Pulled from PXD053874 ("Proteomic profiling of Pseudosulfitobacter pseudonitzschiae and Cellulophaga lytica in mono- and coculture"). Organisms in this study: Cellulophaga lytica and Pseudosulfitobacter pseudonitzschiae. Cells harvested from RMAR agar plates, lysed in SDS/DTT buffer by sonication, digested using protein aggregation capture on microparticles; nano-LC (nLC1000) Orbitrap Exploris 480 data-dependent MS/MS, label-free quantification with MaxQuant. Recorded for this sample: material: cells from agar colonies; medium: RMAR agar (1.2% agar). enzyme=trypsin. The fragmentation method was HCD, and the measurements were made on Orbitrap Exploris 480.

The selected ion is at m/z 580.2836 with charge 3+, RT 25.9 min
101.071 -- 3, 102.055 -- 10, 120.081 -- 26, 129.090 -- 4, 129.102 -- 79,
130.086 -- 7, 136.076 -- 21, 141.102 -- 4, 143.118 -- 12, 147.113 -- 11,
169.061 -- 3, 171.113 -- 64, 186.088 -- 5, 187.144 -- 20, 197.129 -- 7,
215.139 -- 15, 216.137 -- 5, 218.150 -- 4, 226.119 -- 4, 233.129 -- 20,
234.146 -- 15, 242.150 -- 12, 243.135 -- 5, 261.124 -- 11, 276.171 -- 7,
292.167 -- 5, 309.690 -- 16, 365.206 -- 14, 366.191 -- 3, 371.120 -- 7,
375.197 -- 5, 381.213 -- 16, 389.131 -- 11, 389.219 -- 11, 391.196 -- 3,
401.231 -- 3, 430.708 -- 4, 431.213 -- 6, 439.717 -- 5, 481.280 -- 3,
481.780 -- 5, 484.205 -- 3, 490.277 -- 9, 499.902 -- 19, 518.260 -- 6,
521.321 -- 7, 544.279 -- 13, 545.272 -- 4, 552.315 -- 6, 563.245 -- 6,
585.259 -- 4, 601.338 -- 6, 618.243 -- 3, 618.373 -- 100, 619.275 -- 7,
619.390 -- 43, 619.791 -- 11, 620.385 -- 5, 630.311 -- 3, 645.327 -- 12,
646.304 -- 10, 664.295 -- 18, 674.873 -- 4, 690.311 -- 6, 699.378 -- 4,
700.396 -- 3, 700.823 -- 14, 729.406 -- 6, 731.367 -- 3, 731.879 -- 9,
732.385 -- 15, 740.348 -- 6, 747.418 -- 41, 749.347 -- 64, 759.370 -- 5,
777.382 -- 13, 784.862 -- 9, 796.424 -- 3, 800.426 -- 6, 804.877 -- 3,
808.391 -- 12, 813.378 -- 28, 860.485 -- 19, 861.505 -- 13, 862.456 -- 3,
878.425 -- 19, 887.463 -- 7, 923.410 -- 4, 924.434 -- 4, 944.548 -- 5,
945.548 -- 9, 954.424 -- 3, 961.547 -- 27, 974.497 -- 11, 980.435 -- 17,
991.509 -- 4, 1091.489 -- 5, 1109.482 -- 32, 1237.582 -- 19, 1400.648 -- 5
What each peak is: y1 = 147.11 | y2 = 234.15 | y3 = 381.21 | y4 = 544.28 | y5 = 645.33 | y6 = 808.39 | y7 = 923.41 | y8 = 980.44 | y9 = 1109.48 | y10 = 1237.58 | y11 = 1400.65 | y11²⁺ = 700.82 | y12²⁺ = 749.35 | y12³⁺ = 499.90 | y13²⁺ = 784.86 | y14²⁺ = 813.38 | b2 = 171.11 | b3 = 242.15 | y1-H2O = 129.10 | y1-NH3 = 130.09 | y2-H2O = 216.14 | y9-H2O = 1091.49 | y12-H2O²⁺ = 740.35 | y14-NH3²⁺ = 804.88 | a2 = 143.12 | internal-GAP = 226.12 | internal-PYK = 389.22 | internal-PYKE = 518.26 | internal-PYKEGD = 690.31 | imm(E) = 102.06 | imm(F) = 120.08 | imm(Y) = 136.08
Top candidate: LGAPYKEGDYTYFSK (99%)
PTMs: none | Formula: C82H115N17O25 | Monoisotopic mass: 1737.8250 Da | Error: +2.3 ppm | Matched intensity: 45% | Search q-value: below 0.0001 | Taxon: Cellulophaga lytica | Neutral mass: 1737.829 Da | Order taken from the database: none